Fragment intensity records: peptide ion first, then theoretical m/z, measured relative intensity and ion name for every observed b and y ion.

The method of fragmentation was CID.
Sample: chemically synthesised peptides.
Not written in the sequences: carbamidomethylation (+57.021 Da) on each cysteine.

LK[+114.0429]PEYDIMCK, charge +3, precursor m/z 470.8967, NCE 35
147.113 (10) <y1>, 227.145 (40) <b3²⁺>, 276.138 (210) <y4²⁺>, 291.666 (20) <b4²⁺>, 307.143 (80) <y2>, 333.651 (170) <y5²⁺>
356.229 (300) <b2>, 373.198 (230) <b5²⁺>, 415.183 (230) <y6²⁺>, 430.711 (400) <b6²⁺>, 438.184 (999) <y3>, 453.282 (230) <b3>
487.253 (390) <b7²⁺>, 528.230 (430) <y8²⁺>, 551.268 (330) <y4>, 552.773 (130) <b8²⁺>, 582.325 (170) <b4>, 632.789 (40) <b9²⁺>
649.299 (80) <y9²⁺>, 666.295 (240) <y5>, 745.388 (140) <b5>, 829.358 (20) <y6>, 860.415 (290) <b6>

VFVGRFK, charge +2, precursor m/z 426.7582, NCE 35
147.113 (20) <y1>, 247.144 (370) <b2>, 294.181 (20) <y2>, 303.690 (160) <y5²⁺>, 346.213 (30) <b3>, 377.224 (390) <y6²⁺>
450.282 (10) <y3>, 507.304 (360) <y4>, 559.335 (20) <b5>, 606.372 (999) <y5>, 706.404 (30) <b6>, 753.441 (90) <y6>

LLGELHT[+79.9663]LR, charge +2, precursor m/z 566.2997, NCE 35
175.119 (160) <y1>, 227.175 (170) <b2>, 284.197 (80) <b3>, 288.203 (160) <y2>, 303.642 (60) <y4²⁺>, 332.195 (40) <b6²⁺>
360.184 (50) <y5²⁺>, 413.239 (160) <b4>, 422.702 (50) <b7²⁺>, 424.705 (120) <y6²⁺>, 453.216 (999) <y7²⁺>, 469.217 (170) <y3>
479.244 (160) <b8²⁺>, 509.758 (460) <y8²⁺>, 526.324 (939) <b5>, 606.276 (210) <y4>, 663.382 (160) <b6>, 719.360 (290) <y5>
844.396 (40) <b7>, 848.403 (30) <y6>, 905.424 (330) <y7>, 957.481 (80) <b8>, 1018.508 (20) <y8>